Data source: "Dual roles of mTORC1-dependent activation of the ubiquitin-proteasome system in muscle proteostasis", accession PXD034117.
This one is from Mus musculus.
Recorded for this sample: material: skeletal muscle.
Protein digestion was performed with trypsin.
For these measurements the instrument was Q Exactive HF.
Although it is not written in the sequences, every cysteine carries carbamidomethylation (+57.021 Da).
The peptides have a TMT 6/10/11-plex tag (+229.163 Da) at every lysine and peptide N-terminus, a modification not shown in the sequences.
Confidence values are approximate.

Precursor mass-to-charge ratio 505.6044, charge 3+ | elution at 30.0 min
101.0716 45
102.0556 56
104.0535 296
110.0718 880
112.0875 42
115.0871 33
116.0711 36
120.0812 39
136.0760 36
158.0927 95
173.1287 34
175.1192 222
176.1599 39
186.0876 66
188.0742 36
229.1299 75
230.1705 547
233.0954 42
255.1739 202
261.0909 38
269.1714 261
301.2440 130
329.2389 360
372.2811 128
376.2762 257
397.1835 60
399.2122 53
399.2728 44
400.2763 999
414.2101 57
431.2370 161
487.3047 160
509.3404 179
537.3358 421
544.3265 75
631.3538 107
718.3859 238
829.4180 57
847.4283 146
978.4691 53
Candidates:
1. VAHMESSLGQAR [99%]
Chemical formula: C60[13C]4H108N19[15N]O20S | Theoretical neutral mass: 1513.7874 Da | Intensity explained: 86% | Backbone bonds with an ion: 9 of 11 | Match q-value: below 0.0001 | Protein's organism: Mus musculus | Measured neutral mass: 1513.791 Da
Fragment assignments: [(400.2763, "b2"), (110.0718, "imm H"), (230.1705, "tag ion"), (537.3358, "b3"), (329.2389, "b1"), (104.0535, "imm M"), (269.1714, "b3(2+)"), (718.3859, "y7"), (175.1192, "y1"), (509.3404, "a3"), (431.2370, "y4"), (847.4283, "y8"), (301.2440, "a1"), (372.2811, "a2"), (631.3538, "y6"), (158.0927, "y1-NH3"), (229.1299, "y2-NH3"), (544.3265, "y5"), (186.0876, "GQ internal"), (829.4180, "y8-H2O"), (414.2101, "y4-NH3"), (102.0556, "imm E"), (399.2122, "b5(2+)"), (978.4691, "y9"), (101.0716, "imm Q"), (233.0954, "ME-CO internal"), (112.0875, "imm R-NH3"), (261.0909, "ME internal")]